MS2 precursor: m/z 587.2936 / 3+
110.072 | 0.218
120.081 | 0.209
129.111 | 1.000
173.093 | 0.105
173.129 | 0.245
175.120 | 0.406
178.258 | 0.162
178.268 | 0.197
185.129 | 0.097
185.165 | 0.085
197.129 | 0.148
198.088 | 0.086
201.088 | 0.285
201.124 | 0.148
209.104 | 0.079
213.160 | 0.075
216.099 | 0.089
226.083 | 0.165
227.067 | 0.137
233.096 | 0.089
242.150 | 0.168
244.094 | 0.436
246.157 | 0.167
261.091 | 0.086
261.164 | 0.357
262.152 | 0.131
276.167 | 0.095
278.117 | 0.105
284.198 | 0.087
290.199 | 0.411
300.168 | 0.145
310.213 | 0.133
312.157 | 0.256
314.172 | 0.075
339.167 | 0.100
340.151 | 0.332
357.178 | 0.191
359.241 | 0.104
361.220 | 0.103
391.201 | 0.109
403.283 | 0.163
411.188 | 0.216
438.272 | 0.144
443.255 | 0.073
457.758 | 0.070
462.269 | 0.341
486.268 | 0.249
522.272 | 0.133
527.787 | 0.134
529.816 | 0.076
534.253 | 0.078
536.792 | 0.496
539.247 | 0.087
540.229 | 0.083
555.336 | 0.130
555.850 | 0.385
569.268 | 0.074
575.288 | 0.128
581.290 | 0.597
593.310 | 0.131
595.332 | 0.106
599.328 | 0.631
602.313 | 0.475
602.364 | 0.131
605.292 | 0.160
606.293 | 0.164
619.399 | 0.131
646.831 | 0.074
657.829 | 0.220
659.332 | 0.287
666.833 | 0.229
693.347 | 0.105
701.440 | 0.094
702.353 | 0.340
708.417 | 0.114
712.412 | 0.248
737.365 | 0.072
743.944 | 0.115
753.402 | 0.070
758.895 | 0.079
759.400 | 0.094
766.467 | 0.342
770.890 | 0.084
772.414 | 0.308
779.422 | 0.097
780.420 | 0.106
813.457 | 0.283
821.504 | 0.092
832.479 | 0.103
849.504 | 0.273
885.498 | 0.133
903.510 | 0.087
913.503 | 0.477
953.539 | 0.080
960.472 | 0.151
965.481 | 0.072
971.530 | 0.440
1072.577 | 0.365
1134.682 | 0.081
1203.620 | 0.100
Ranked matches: {"QDIAEMTGTTLHTVSR": 0.99}
Formula: C72H122N22O27S | Share of listed intensity explained: 50% | Measured neutral mass: 1758.859 Da | Order not fixed by the main ion series: Q1-D2
Annotation: y1 at 175.12, y2 at 262.15, y3 at 361.22, y4 at 462.27, y5 at 599.33, y5++ at 300.17, y6 at 712.41, y7 at 813.46, y8++ at 457.76, y9 at 971.53, y9++ at 486.27, y10 at 1072.58, y10++ at 536.79, y11 at 1203.62, y11++ at 602.31, y12++ at 666.83, y13++ at 702.35, y14++ at 758.90, b2 at 244.09, b3 at 357.18, y10-H2O++ at 527.79, y11-H2O++ at 593.31, y12-H2O++ at 657.83, y13-H2O++ at 693.35, b2-H2O at 226.08, b2-NH3 at 227.07, b3-H2O at 339.17, b3-NH3 at 340.15, b4-NH3 at 411.19, b5-H2O at 539.25, b5-NH3 at 540.23, a2 at 216.10, parent-H2O+++ at 581.29, int AE-CO at 173.09, int TV-CO at 173.13, int IA at 185.13, int AE at 201.09, int TV at 201.12, int MT at 233.10, int EM at 261.09, int IAE at 314.17, immonium H at 110.07, y14++ iso1 at 759.40

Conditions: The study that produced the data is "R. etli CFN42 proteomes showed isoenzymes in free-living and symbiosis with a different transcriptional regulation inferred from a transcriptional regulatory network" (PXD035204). Sample source (organism): Rhizobium etli CFN 42. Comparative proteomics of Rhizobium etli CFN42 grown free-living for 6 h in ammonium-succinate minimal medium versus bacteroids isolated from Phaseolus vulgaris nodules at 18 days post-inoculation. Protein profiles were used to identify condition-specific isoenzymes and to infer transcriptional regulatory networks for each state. Sample details: strain: CFN42; material: free-living cells; setting: free-living culture; time: 6 h growth; medium: minimal medium with ammonium chloride and succinate. Proteins were subjected to digestion with trypsin. Mass spectrometer: LTQ. Fragmentation method: HCD.